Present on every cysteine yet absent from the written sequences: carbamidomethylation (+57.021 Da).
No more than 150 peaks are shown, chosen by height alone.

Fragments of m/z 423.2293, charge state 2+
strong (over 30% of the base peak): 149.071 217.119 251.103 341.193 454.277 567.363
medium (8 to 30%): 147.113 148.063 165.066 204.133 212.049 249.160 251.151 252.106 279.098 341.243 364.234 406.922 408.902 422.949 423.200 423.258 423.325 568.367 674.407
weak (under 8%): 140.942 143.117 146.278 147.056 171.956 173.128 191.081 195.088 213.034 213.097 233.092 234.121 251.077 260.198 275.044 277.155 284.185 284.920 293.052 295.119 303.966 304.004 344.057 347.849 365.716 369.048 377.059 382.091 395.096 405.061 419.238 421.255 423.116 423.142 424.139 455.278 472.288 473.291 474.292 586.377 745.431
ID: DYILHGK
Estimated confidence: very high
Other possibilities: none close
Modifications: none
Formula: C39H60N10O11
Calculated mass: 844.4443 Da
Explained intensity: 40%
Bonds covered: 6 of 6
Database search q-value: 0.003
Observed mass: 844.444 Da
Specificity: one end was not made by the enzyme
Order not shown by the fragments: none
Fragment matches:
| m/z | ion |
|---|---|
| 147.113 | y1 |
| 204.133 | y2 |
| 251.103 | a2 |
| 252.106 | a2 M+1 |
| 279.098 | b2 |
| 284.185 | y5(2+) |
| 341.193 | y3 |
| 364.234 | int. ILH |
| 365.716 | y6(2+) |
| 421.255 | int. ILHG |
| 454.277 | y4 |
| 455.278 | y4 M+1 |
| 567.363 | y5 |
| 568.367 | y5 M+1 |

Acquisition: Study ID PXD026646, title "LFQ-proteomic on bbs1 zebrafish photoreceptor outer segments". The sample analysed here came from Danio rerio. The protease used was trypsin. Mass spectrometer: Q Exactive HF. Fragmentation method: HCD.